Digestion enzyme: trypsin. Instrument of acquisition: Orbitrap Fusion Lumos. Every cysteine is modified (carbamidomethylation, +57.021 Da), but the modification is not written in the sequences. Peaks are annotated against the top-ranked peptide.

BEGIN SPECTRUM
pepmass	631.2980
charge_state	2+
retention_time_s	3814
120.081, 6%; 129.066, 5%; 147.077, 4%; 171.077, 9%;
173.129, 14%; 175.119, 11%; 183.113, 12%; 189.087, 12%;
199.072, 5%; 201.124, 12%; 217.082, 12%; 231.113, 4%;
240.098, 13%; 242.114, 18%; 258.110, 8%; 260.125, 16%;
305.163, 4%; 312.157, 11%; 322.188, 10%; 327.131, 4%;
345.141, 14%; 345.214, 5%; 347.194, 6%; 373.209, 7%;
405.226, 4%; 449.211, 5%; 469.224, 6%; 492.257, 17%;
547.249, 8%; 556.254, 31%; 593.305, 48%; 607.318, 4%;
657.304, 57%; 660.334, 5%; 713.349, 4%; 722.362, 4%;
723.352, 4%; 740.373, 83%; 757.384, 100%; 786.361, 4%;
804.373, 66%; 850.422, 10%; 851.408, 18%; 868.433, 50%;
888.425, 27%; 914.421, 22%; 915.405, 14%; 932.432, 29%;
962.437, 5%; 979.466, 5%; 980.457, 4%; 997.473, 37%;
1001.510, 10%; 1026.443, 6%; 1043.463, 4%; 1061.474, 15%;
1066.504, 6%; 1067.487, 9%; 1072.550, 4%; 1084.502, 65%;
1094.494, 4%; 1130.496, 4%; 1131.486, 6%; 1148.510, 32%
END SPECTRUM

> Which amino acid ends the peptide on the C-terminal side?
Arginine, R.

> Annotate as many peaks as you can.
- 175.12: y1
- 322.19: y2
- 469.22: y3
- 556.25: y4
- 657.30: y5
- 804.37: y6
- 932.43: y7
- 1061.47: y8
- 1148.51: y9
- 201.12: b2
- 305.16: y2-NH3
- 405.23: y3-CH4SO
- 492.26: y4-CH4SO
- 593.31: y5-CH4SO
- 740.37: y6-CH4SO
- 786.36: y6-H2O
- 868.43: y7-CH4SO
- 914.42: y7-H2O
- 915.41: y7-NH3
- 997.47: y8-CH4SO
- 1043.46: y8-H2O
- 1084.50: y9-CH4SO
- 1130.50: y9-H2O
- 1131.49: y9-NH3
- 183.11: b2-H2O
- 312.16: b3-H2O
- 173.13: a2
- 327.13: int. SEQ-H2O
- 345.14: int. SEQ
- 120.08: imm. F

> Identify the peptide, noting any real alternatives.
ISEQFTSM[+15.9949]FR - almost certain
Probable co-eluting peptide: TSALMPLGGEER/2 at m/z 630.82, with b2 189.09, b3 260.13, b4 373.21, y5 547.25, y6 660.33, y7 757.38, y8 888.43, y9 1001.51, y10 1072.55